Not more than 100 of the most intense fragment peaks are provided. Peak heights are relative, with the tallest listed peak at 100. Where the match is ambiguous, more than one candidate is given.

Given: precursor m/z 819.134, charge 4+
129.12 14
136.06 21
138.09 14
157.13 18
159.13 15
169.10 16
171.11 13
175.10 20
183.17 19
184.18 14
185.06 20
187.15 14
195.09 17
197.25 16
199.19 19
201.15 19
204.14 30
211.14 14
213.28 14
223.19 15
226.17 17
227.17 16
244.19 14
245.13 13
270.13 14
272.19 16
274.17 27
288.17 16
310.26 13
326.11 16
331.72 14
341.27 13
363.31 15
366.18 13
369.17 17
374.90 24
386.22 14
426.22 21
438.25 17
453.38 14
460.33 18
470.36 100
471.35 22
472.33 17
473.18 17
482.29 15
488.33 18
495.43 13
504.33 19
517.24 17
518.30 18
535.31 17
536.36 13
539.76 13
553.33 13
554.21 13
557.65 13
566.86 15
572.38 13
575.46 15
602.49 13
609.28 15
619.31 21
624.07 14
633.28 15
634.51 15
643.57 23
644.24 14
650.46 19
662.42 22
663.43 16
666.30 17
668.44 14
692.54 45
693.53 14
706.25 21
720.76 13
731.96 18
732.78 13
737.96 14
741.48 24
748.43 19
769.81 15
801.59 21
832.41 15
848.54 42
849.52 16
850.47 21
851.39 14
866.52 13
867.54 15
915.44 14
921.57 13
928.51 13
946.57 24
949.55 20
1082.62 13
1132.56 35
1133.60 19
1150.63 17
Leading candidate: SPGAFDMSGVGGSLAESVGSPPPAATPTPT[Phospho]PPTR
Match confidence: 85%
Alternatives: SPGAFDMSGVGGSLAESVGSPPPAATPT[Phospho]PTPPTR, 10%
Chemical formula: C138H218N37O51PS | Share of listed intensity explained: 29% | Bond coverage: 11 of 33 | Protein: Epsin-1 (Epn1, Q80VP1) | Protein's organism: Mus musculus | Neutral mass: 3272.507 Da
Fragment matches (best match): y1 175.10 | y4 470.36 | y6 748.43 | y8 946.57 | y13²⁺ 692.54 | b2 185.06 | b5 460.33 | b6 575.46 | b7 706.25 | b9 850.47 | b13 1150.63 | y5-H3PO4 553.33 | y6-H3PO4 650.46 | y8-H3PO4 848.54 | b13-H2O 1132.56 | b9-H2O or y7-NH3 832.41 | b10 or y9-H3PO4 949.55 | y4+i 471.35 | b9+i 851.39 | b13-H2O+i 1133.60

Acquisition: Material from Mus musculus was analysed. The spectra were recorded on Orbitrap Fusion Lumos. MS2 resolution: low (0.5 m/z tolerance).